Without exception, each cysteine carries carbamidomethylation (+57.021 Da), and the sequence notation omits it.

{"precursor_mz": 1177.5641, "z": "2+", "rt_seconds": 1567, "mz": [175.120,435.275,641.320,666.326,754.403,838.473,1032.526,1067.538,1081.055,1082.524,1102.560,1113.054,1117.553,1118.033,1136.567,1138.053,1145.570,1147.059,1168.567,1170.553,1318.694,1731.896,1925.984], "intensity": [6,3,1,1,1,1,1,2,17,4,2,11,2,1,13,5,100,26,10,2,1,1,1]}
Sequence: EPM[Oxidation]IGVNQELAYFYPELFR with a sodium ion in place of a proton (+21.982 Da) (unlocalised)
Confidence: 40%
Also possible: another sequence or form, probability 60%
Fragment annotation:
  1168.567 parent-18^2
  175.120 y1
  435.275 y3
  1117.553 y8-17
  1318.694 y10

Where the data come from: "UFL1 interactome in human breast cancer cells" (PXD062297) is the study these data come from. Sample from Homo sapiens. Sample details: strain: MDA-MB-231; material: cells; genotype: stable expression of Flag-UFL1; treatment: MG132; anti-Flag pull-down of Flag-UFL1; time: 6 h MG132; extract: anti-Flag immunoprecipitate, in-gel tryptic digest. Proteolytic enzyme: trypsin. For these measurements the instrument was Q Exactive and fragmentation was done by HCD.